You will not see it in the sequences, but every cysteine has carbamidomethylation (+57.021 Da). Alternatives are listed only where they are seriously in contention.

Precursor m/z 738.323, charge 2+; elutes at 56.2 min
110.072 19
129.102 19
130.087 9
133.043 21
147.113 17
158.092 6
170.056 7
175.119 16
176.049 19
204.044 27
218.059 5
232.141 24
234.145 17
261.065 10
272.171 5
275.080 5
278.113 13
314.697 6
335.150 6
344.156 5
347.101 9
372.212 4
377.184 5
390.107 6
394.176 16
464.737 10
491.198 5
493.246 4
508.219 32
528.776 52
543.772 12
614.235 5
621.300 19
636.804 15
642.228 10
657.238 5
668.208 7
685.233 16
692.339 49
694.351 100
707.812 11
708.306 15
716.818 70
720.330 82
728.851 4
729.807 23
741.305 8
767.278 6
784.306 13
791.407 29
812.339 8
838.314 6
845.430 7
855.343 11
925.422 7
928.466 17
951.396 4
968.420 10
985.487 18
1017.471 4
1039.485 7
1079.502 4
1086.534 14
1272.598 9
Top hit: [Carbamyl]-CGETGHVAINCSK (high)
Elemental formula: C57H94N20O22S2
Explained intensity: 48%
Backbone bonds with an ion: 12 of 12
Protein match: CCHC-type zinc finger nucleic acid binding protein (CNBP, P62633)
Precursor neutral mass: 1474.631 Da
Order taken from the database: none
Identified fragments: y1 = 147.113; y2 = 234.145; y3 = 394.176; y4 = 508.219; y5 = 621.300; y6 = 692.339; y7 = 791.407; y8 = 928.466; y8^2 = 464.737; y9 = 985.487; y9^2 = 493.246; y10 = 1086.534; y10^2 = 543.772; y12 = 1272.598; y12^2 = 636.804; b1 = 204.044; b2 = 261.065; b3 = 390.107; b6 = 685.233; b7 = 784.306; b8 = 855.343; b9 = 968.420; y1-18 = 129.102; y1-17 = 130.087; a1 = 176.049; a6 = 657.238; p-17^2 = 729.807; internal NC = 275.080; imm H = 110.072; imm C(cam) = 133.043

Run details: Biological source: Homo sapiens. Proteins were subjected to digestion with trypsin. Acquired with HCD fragmentation.